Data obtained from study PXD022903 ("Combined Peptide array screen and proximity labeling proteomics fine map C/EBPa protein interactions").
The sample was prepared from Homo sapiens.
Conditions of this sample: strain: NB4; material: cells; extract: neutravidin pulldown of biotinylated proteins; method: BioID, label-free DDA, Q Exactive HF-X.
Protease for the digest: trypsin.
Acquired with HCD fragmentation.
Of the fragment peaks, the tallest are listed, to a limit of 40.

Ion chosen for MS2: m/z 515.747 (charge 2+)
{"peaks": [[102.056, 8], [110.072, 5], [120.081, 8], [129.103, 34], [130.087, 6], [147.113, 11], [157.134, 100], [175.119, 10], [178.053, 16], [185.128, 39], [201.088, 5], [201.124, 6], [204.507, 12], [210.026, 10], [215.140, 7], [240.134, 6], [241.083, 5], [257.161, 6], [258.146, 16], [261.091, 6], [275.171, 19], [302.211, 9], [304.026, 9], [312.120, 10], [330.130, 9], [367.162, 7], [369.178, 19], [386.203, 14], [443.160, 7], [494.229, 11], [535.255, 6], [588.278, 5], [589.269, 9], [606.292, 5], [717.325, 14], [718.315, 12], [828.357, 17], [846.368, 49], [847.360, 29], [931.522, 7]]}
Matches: {"ALEE[Dehydrated]AMEQK": "75%", "ALE[Dehydrated]EAMEQK": "10%", "ALEEAME[Dehydrated]QK": "5%"}
Source protein: Myosin-9 (MYH9, P35579); Position in protein: 1484-1492
Ion assignments (first sequence): 147.113 y1, 275.171 y2, 535.255 y4, 606.292 y5, 717.325 y6, 846.368 y7, 185.128 b2, 129.103 y1-H2O, 130.087 y1-NH3, 257.161 y2-H2O, 258.146 y2-NH3, 386.203 y3-H2O, 588.278 y5-H2O, 589.269 y5-NH3, 828.357 y7-H2O, 157.134 a2, 241.083 EE[Dehydrated] internal, 261.091 ME internal, 312.120 EE[Dehydrated]A internal, 443.160 EE[Dehydrated]AM internal, 102.056 imm(E)